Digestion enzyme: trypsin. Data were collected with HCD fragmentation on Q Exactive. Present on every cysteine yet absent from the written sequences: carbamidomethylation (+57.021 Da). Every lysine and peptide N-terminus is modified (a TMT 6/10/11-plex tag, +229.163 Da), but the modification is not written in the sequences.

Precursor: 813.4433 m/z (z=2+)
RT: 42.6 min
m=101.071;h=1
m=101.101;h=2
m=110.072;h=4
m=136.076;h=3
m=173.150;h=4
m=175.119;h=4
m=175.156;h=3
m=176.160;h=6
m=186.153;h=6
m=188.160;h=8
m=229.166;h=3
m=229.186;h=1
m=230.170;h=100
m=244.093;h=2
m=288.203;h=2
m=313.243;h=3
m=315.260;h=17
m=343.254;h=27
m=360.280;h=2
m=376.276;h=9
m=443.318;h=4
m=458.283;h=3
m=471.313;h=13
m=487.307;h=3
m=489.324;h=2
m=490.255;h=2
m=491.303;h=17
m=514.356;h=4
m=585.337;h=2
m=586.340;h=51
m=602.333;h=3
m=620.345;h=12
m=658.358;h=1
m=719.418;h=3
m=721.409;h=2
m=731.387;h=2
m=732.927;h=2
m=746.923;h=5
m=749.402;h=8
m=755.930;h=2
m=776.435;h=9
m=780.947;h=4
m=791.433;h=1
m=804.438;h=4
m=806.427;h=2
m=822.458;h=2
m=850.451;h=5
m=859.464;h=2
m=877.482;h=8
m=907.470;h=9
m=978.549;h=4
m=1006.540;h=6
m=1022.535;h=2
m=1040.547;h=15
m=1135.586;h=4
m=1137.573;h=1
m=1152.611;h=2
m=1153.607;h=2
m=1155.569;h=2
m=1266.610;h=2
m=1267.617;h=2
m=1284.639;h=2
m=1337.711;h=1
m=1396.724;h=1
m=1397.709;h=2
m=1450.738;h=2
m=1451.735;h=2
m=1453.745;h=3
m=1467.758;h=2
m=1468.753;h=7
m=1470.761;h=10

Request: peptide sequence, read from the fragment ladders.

Neutral mass 1624.872 Da (precursor m/z 813.4433, 2+).

The y series goes from the C-terminus, and its starting value is water plus a proton (19.018):
y2 491.303: +472.285 = tentatively D + K(+229.16), order unknown
y3 620.345: +129.042 = E
y4 719.418: +99.073 = V
y5 776.435: +57.017 = G
y6 877.482: +101.047 = T
y7 1040.547: +163.065 = Y
y8 1155.569: +115.022 = D
Last y ion to MH+: 470.31 = tentatively L/I + Q, after taking off the terminal +229.16, order unknown

b series, read from the N-terminus, starting from a proton (1.007):
b1 343.254: +342.247 = L/I with the terminal +229.16
b2 471.313: +128.059 = Q
b3 586.340: +115.027 = D
b4 749.402: +163.062 = Y
b5 850.451: +101.049 = T
b6 907.470: +57.019 = G
b7 1006.540: +99.070 = V
b8 1135.586: +129.046 = E
Step from the final b ion to the whole peptide (MH+ - H2O): 472.28 = tentatively D + K(+229.16), order unknown

What the steps support is LQDYTGVE{472.285}; they leave the rest open. Leu and Ile weigh the same, so both are written L.

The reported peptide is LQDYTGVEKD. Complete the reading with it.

K(+229.16)D weighs 472.285, for the gap of 472.285.
The whole peptide comes to 1624.871 Da, against 1624.872 measured.

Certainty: 99%
Annotation: 101.071 Imm-Q; 136.076 Imm-Y; 230.170 tag ion; 244.093 int. QD; 315.260 a(1)+; 343.254 b(1)+; 443.318 a(2)+; 471.313 b(2)+; 487.307 int. EK; 491.303 y(2)+; 586.340 b(3)+; 602.333 y(3)-H2O+; 620.345 y(3)+; 719.418 y(4)+; 721.409 a(4)+; 731.387 b(4)-H2O+; 746.923 b(9)++; 749.402 b(4)+; 776.435 y(5)+; 804.438 prec-H2O++; 822.458 a(5)+; 850.451 b(5)+; 877.482 y(6)+; 907.470 b(6)+; 978.549 a(7)+; 1006.540 b(7)+; 1022.535 y(7)-H2O+; 1040.547 y(7)+; 1135.586 b(8)+; 1137.573 y(8)-H2O+; 1155.569 y(8)+; 1266.610 y(9)-NH3+; 1267.617 y(9)-NH3+ M+1